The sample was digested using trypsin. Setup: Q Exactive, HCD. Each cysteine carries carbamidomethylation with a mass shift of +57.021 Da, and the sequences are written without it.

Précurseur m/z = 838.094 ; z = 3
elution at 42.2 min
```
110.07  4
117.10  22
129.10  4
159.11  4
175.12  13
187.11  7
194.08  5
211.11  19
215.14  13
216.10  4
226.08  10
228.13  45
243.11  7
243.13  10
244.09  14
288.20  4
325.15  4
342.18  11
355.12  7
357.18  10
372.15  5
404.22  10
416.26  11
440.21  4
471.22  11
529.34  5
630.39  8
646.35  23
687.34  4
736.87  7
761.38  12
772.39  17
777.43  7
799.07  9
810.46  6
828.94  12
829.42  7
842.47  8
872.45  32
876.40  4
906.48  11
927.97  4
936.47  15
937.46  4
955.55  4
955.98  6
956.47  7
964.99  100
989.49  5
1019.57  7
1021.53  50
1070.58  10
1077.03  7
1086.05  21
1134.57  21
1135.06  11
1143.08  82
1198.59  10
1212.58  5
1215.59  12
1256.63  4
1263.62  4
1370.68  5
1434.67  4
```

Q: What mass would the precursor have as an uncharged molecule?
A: That works out to 2511.260 Da: (m/z − 1.00728) × 3.

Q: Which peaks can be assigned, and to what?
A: y18(2+) (964.99), y21(2+) (1143.08), y19(2+) (1021.53), b2 (228.13), y16(2+) (872.45), y6 (646.35), y20(2+) (1086.05), b2-NH3 (211.11), y14(2+) (772.39), y17(2+) (936.47), int(NE) (244.09), y1 (175.12), int(EL-CO) (215.14), y7 (761.38), y11 (1215.59), y15(2+) (828.94), b3 (342.18), b4 (471.22), int(NEL) (357.18), y22-NH3(2+) (1198.59), int(EL) (243.13), int(NE-H2O) (226.08), y4 (404.22), y18-NH3(2+) (956.47), int(QN) (243.11), y13(2+) (736.87), y20-H2O(2+) (1077.03), y18-H2O(2+) (955.98), y9 (989.49), int(QNE) (372.15), y17-NH3(2+) (927.97), prec(2+) (1256.63), b3-NH3 (325.15), int(QS) (216.10), y8 (876.40)

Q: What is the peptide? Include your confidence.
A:
1) VQNELGQSLATRPELDDIEASAR (prob. 99%)

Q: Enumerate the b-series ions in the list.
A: b2, b3 and b4.

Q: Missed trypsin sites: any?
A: There are none.